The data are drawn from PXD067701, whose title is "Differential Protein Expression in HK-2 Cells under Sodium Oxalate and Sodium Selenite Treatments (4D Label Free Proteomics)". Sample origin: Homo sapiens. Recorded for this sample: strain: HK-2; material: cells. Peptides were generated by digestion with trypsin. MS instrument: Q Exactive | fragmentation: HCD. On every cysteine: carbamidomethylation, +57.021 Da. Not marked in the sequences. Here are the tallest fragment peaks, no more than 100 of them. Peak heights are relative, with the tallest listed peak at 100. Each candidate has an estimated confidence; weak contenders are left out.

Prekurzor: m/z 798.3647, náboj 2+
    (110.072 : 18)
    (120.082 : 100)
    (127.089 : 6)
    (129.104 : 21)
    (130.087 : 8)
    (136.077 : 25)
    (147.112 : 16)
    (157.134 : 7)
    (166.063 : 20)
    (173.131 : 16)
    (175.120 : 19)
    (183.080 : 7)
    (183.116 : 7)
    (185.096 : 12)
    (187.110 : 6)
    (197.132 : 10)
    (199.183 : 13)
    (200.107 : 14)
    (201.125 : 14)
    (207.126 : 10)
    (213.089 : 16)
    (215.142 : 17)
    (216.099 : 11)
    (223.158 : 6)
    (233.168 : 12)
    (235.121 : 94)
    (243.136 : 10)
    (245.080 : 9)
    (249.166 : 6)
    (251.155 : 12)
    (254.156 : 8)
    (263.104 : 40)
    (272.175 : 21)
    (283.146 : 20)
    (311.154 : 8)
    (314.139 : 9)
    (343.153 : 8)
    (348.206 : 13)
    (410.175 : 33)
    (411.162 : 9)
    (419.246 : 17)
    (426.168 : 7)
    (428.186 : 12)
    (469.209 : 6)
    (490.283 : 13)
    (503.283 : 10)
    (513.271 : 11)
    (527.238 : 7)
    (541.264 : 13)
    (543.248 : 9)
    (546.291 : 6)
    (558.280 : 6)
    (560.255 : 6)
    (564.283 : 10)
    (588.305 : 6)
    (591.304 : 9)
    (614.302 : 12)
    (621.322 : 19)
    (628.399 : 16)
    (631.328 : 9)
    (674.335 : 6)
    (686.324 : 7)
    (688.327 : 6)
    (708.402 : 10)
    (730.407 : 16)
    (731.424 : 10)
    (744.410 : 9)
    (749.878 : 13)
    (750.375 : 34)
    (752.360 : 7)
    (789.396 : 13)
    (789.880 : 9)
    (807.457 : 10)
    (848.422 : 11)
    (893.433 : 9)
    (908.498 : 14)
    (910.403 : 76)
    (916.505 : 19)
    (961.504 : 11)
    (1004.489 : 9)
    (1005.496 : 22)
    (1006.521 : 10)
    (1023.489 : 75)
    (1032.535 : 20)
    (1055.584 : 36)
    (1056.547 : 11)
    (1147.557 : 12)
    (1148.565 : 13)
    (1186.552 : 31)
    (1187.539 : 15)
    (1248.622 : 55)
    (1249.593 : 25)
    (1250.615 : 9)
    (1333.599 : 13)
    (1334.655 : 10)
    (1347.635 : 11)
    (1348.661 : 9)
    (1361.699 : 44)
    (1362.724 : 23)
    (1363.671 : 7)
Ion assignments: 175.120 -> y1 +R; 272.175 -> y2 +P; 419.246 -> y3 +F; 490.283 -> y4 +A; 621.322 -> y5 +M; 750.375 -> y6 +E; 910.403 -> y7 +C; 1023.489 -> y8 +L; 1186.552 -> y9 +Y; 1333.599 -> y10 +F; 263.104 -> b2 +FD; 410.175 -> b3 +F; 686.324 -> b5 +YL; 426.168 -> DFY internal; 120.082 -> immonium F; 136.077 -> immonium Y
Possible identities: {"FDFYLCEMAFPR": "99%"}
Mods: only the fixed ones | Elemental formula: C75H102N16O19S2 | Calculated mass: 1594.6949 Da | Matched intensity: 32% | Cleavages seen: 10 of 11 | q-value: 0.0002